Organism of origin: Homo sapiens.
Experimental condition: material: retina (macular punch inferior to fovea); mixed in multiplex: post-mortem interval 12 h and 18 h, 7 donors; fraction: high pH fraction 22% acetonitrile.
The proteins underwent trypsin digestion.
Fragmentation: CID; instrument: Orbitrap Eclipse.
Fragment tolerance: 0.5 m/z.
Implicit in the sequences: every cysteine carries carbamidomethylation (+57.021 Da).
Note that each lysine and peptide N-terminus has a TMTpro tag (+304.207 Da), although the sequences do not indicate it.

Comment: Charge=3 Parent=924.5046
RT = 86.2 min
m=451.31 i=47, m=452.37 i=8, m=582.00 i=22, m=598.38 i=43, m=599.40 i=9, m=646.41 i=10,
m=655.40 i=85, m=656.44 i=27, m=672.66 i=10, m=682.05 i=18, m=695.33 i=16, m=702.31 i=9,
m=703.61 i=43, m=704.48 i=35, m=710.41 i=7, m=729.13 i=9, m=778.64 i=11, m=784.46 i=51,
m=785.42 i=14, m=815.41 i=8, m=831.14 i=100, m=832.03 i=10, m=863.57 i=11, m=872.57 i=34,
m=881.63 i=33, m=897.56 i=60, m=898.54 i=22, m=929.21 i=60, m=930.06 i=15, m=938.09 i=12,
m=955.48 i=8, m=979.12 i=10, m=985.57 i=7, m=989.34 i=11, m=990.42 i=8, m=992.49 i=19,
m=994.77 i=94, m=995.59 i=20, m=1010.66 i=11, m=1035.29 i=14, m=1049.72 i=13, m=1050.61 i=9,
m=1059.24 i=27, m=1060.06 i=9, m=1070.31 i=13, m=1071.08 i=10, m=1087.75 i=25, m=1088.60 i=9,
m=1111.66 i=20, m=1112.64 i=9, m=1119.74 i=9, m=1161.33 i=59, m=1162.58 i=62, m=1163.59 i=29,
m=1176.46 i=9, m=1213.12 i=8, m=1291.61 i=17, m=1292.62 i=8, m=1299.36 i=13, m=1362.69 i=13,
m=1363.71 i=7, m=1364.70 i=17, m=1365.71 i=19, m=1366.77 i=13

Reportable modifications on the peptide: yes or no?
No modification to report.

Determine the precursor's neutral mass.
2770.492 Da; that is (m/z − 1.00728) times 3.

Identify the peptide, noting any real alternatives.
ETQEEAGIEAGQLTIIEGFK
Certainty: confident

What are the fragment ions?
{"y1+": 451.31, "y1+ iso1": 452.37, "y2+": 598.38, "y2+ iso1": 599.40, "b3-NH3+ or b9++": 646.41, "y3+": 655.40, "y3+ iso1": 656.44, "b10++": 682.05, "b11++": 710.41, "y4+": 784.46, "y4+ iso1": 785.42, "b13++": 831.14, "b14-H2O++": 872.57, "b14++": 881.63, "y5+": 897.56, "y5+ iso1": 898.54, "b15-H2O++": 929.21, "b15++": 938.09, "b16-H2O++": 985.57, "b6+": 992.49, "b16++": 994.77, "y6+": 1010.66, "b17++": 1059.24, "b18++": 1087.75, "y7+": 1111.66, "y7+ iso1": 1112.64, "b19++": 1161.33, "b8+": 1162.58, "b8+ iso1": 1163.59, "b9+": 1291.61, "b9+ iso1": 1292.62, "b10+": 1362.69, "b10+ iso1": 1363.71}

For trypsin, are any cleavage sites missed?
Count: 0.

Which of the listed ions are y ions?
y1, y2, y3, y4, y5, y6 and y7.

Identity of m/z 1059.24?
The annotation at m/z 1059.24 is b17++, which stands for the first 17 residues (ETQEEAGIEAGQLTIIE), charge 2+.

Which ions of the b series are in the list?
b6, b8, b9, b10, b11, b13, b14, b15, b16, b17, b18 and b19.